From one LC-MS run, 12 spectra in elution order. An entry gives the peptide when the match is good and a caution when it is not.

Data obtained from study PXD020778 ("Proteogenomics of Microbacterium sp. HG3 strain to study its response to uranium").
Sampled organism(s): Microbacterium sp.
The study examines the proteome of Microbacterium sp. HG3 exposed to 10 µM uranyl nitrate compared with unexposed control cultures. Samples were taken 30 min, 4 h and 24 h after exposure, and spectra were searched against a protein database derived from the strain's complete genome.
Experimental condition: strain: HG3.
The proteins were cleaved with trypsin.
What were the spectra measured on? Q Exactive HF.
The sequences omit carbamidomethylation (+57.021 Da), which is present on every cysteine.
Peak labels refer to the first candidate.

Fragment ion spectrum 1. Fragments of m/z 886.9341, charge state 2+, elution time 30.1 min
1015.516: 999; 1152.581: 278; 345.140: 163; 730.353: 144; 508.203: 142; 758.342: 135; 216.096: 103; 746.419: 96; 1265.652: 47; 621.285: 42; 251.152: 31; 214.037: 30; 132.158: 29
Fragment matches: 216.096 b2, 251.152 int LH, 345.140 b3, 508.203 b4, 621.285 b5, 730.353 a6, 746.419 y7, 758.342 b6, 1015.516 y10, 1152.581 y11, 1265.652 y12
Interpretation: TNEYLHPGDVAAQTTR (good, 90%)
Modifications: none | Formula: C75H117N23O27 | Precursor neutral mass: 1771.854 Da

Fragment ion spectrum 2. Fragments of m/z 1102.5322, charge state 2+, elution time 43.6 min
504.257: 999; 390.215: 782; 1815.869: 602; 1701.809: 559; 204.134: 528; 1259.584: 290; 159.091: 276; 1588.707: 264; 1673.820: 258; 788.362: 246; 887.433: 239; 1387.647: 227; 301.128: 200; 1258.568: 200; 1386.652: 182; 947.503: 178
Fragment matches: 159.091 W immonium, 204.134 y2, 301.128 int NW, 390.215 y3, 504.257 y4, 788.362 b7, 887.433 b8, 1258.568 b12, 1386.652 b13, 1387.647 b13 M+1
Interpretation: CRATIGEVGNAEQSNINWGK (good, 90%)
Modifications: only the fixed ones | Formula: C91H146N30O32S | Precursor neutral mass: 2203.050 Da

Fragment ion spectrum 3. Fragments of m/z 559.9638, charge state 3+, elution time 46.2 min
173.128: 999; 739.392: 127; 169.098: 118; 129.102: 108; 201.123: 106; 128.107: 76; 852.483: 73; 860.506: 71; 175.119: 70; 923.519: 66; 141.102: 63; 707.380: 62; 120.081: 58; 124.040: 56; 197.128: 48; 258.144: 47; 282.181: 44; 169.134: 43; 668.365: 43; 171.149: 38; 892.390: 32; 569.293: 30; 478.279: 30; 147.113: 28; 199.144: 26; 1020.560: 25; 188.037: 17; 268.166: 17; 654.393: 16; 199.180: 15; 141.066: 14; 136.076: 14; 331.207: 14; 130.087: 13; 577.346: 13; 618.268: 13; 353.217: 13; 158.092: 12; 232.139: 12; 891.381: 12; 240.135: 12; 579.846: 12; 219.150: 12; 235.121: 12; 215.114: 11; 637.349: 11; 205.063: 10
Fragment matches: 120.081 F immonium, 158.092 y1-NH3, 171.149 int VV-CO, 173.128 a2, 175.119 y1, 199.144 int VV, 201.123 b2, 205.063 int GM[+15.9949], 215.114 y2-NH3, 232.139 y2, 240.135 b3-H2O, 258.144 b3, 331.207 y3, 478.279 y4, 577.346 y5, 579.846 y11++, 637.349 y12++, 707.380 y14-CH4SO++, 739.392 y14++, 860.506 y8
Interpretation: SIGM[+15.9949]DAARPSVVFVGR (firm, 99%)
Modifications: oxidation on M4 | Formula: C72H120N22O22S | Precursor neutral mass: 1676.870 Da

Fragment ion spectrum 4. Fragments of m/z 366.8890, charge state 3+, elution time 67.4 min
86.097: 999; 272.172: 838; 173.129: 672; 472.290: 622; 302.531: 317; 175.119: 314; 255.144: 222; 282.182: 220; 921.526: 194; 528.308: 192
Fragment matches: 86.097 L/I immonium, 173.129 a2, 175.119 y1, 255.144 y2-NH3, 272.172 y2, 282.182 b3-H2O, 472.290 y4, 528.308 b5
Interpretation: VTVIDVSLPR (good, 90%)
Modifications: none | Formula: C49H87N13O15 | Precursor neutral mass: 1097.645 Da

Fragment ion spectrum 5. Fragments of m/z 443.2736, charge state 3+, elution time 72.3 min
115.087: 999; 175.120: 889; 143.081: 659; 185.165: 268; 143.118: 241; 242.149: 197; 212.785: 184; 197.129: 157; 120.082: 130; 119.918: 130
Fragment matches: 115.087 a2, 143.081 b2, 175.120 y1, 242.149 b3
Interpretation: AAVLESLLSIRR (good, 90%)
Modifications: none | Formula: C58H106N18O17 | Precursor neutral mass: 1326.799 Da

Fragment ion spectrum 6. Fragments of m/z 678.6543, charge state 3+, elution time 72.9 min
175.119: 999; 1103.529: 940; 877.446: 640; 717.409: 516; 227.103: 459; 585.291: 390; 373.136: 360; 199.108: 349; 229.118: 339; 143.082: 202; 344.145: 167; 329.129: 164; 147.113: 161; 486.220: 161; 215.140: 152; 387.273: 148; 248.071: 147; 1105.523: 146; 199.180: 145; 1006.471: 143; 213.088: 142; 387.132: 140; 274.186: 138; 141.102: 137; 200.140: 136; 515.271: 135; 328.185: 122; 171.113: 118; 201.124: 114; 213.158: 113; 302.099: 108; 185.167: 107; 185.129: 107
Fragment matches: 143.082 b2, 175.119 y1, 185.167 int LV-CO, 199.108 int PE-CO, 201.124 int DL-CO, 213.158 int LV, 227.103 int PE, 229.118 int DL, 248.071 int SC, 274.186 y2, 302.099 int ADD, 328.185 int DLV, 344.145 int DDL, 373.136 b4, 387.132 int CPE, 387.273 y3, 486.220 b5, 585.291 b6, 717.409 y6, 877.446 y7, 1006.471 y8, 1103.529 y9
Interpretation: AADDLVVSCPECGCILVR (firm, 99%)
Modifications: only the fixed ones | Formula: C83H140N24O29S3 | Precursor neutral mass: 2032.941 Da

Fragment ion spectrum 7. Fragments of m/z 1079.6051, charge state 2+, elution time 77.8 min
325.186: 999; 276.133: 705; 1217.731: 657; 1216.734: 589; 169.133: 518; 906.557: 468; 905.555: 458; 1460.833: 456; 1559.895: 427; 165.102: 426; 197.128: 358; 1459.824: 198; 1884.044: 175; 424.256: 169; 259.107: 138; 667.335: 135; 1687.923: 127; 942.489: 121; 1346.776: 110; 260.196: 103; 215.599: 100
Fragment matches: 259.107 b2-NH3, 260.196 y2, 276.133 b2, 325.186 int QPV, 424.256 int PVQV, 905.555 y8, 906.557 y8 M+1, 1216.734 y11, 1217.731 y11 M+1, 1459.824 y13
Interpretation: FQPVQVNEPTLPHAINILK (good, 90%)
Modifications: none | Formula: C100H160N26O27 | Precursor neutral mass: 2157.196 Da

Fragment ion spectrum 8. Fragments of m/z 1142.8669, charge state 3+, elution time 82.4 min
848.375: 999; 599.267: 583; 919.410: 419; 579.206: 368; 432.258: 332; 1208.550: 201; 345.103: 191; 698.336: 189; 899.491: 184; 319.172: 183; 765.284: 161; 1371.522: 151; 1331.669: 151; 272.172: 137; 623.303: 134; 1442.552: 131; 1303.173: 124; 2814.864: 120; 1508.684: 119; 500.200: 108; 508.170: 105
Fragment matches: 345.103 b3, 432.258 y4, 508.170 b4, 579.206 b5, 765.284 b6, 899.491 y8, 1303.173 y23++, 1331.669 y24++, 1371.522 b12, 1442.552 b13
Interpretation: NDDYAWGPHDAEAPNFETLRVEIQPEASVR (good, 90%)
Modifications: none | Formula: C150H220N42O51 | Precursor neutral mass: 3425.579 Da

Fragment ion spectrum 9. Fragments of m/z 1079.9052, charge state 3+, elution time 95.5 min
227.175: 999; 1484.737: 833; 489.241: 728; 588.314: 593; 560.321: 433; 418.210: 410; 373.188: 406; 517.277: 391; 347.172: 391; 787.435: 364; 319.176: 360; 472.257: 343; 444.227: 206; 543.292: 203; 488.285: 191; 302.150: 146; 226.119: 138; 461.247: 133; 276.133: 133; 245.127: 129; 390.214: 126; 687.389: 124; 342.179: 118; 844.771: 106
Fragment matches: 226.119 int AGP, 276.133 int AGF, 319.176 a4, 347.172 b4, 390.214 a5, 418.210 b5, 488.285 y4, 489.241 b6, 560.321 a7, 588.314 b7, 687.389 b8, 787.435 y7, 1484.737 y14
Interpretation: AAGFAAVVSGAGPSVLVLADGPGSRQDAVELAER (tentative, 60%)
Precursor neutral mass: 3236.694 Da

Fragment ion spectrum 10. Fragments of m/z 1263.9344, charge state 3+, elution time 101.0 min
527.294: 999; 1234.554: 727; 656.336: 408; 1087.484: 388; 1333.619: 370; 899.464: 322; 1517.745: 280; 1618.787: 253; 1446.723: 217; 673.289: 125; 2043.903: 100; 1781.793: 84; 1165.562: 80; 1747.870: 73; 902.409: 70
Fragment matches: 527.294 y5, 656.336 y6, 673.289 b6, 899.464 b8, 902.409 y8, 1087.484 y10, 1165.562 b10, 1234.554 y11, 1333.619 y12, 1446.723 y13, 1517.745 y14, 1618.787 y15, 1781.793 b16, 2043.903 b18
Interpretation: TREGNDLIHEMEEAGVFDKTALVFGQMDEPPGTR (good, 90%)
Modifications: none | Formula: C162H253N45O56S2 | Precursor neutral mass: 3788.781 Da

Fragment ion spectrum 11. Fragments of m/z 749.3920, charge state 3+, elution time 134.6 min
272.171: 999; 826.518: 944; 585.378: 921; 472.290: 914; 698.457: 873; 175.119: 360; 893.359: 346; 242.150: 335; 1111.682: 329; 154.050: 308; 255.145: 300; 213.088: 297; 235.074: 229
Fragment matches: 175.119 y1, 235.074 b2, 242.150 int LQ, 255.145 y2-NH3, 272.171 y2, 472.290 y4, 585.378 y5, 698.457 y6, 826.518 y7, 893.359 b8, 1111.682 y10
Interpretation: SM[+15.9949]SVDEIDLETALQLLSLPR (good, 90%)
Modifications: oxidation on M2 | Formula: C96H164N24O35S | Precursor neutral mass: 2245.154 Da

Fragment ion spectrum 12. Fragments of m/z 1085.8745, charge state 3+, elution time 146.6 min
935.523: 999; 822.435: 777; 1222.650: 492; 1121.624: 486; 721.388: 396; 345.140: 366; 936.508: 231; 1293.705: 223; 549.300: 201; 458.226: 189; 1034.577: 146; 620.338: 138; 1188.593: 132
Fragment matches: 345.140 b4, 458.226 b5, 549.300 y5, 620.338 y6, 721.388 y7, 822.435 y8, 935.523 y9, 1034.577 y10, 1121.624 y11, 1188.593 b11, 1293.705 y13
Interpretation: ASADILNDQFLNM[+15.9949]DLGDLATSVITTATSSVR (good, 90%)
Modifications: oxidation on M13 | Formula: C137H227N37O52S | Precursor neutral mass: 3254.602 Da